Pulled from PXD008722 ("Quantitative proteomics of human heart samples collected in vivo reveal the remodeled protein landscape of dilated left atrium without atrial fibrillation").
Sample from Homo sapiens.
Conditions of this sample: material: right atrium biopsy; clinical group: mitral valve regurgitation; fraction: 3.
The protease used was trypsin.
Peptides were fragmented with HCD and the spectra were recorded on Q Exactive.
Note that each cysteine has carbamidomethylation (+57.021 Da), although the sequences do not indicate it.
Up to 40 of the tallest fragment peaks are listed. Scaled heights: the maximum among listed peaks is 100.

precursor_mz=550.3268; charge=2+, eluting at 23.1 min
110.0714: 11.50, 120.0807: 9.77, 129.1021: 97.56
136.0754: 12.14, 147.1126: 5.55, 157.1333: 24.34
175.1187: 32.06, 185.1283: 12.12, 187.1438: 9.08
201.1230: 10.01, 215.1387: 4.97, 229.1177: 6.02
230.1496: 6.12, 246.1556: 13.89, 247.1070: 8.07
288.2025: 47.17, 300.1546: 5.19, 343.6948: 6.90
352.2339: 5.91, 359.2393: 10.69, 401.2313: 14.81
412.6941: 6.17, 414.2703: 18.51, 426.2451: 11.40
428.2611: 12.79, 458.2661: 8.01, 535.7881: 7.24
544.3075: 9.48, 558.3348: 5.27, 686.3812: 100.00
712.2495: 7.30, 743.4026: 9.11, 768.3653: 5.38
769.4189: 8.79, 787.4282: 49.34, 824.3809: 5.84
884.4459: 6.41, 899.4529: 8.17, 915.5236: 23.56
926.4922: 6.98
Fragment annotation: 157.1333 (a(2)), 175.1187 (y(1)), 185.1283 (b(2)), 201.1230 (int(DL-CO)), 229.1177 (int(DL)), 230.1496 (int(KT)), 288.2025 (y(2)), 343.6948 (y(6)(2+)), 414.2703 (b(4)), 458.2661 (y(8)(2+)), 686.3812 (y(6)), 769.4189 (y(7)-H2O), 787.4282 (y(7)), 915.5236 (y(8))
Candidate peptides:
1. AIKTPVSDLR: 99%
PTMs: none
Elemental formula: C48H86N14O15
Theoretical neutral mass: 1098.6397 Da
Intensity explained: 53%
Cleavages seen: 5 of 9
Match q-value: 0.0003
Residues whose order the peaks leave open: A1-I2, P5-D8